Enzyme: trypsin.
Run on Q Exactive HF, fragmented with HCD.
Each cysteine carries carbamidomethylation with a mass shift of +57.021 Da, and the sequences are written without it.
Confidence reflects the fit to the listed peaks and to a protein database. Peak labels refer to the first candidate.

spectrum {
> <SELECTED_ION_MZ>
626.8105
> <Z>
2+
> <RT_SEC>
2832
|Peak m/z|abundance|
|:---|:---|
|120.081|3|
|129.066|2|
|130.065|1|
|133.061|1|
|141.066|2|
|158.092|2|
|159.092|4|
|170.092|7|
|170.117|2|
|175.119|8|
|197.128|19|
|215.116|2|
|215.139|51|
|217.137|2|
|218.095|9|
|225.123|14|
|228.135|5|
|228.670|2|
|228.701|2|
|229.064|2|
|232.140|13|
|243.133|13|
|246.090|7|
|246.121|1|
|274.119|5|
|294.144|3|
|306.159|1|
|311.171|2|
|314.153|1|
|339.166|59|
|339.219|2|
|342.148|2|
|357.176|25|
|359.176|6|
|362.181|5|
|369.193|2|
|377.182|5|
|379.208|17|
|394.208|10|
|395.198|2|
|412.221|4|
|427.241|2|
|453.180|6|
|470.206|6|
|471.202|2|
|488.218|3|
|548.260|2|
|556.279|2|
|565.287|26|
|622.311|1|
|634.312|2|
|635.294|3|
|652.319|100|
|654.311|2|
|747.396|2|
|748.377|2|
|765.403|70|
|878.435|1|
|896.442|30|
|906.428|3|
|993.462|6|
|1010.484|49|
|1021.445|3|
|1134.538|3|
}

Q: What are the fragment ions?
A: 175.119 y1 +R, 232.140 y2 +G, 379.208 y3 +F, 565.287 y4 +W, 652.319 y5 +S, 765.403 y6 +L, 896.442 y7 +M, 1010.484 y8 +N, 243.133 b2 +EL, 357.176 b3 +N, 488.218 b4 +M, 158.092 y1-NH3, 215.116 y2-NH3, 362.181 y3-NH3, 548.260 y4-NH3, 634.312 y5-H2O, 635.294 y5-NH3, 747.396 y6-H2O, 748.377 y6-NH3, 878.435 y7-H2O, 993.462 y8-NH3, 225.123 b2-H2O, 339.166 b3-H2O, 470.206 b4-H2O, 215.139 a2, 218.095 internal-NM-CO, 228.135 internal-LN, 246.090 internal-NM, 246.121 internal-SW-CO, 274.119 internal-SW, 359.176 internal-LNM, 120.081 immonium F, 159.092 immonium W

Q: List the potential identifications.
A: ELNMLSWFGR 0.99

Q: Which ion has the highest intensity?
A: The ion y5 gives the peak at m/z 652.319; it corresponds to the last 5 residues (SWFGR), charge 1+.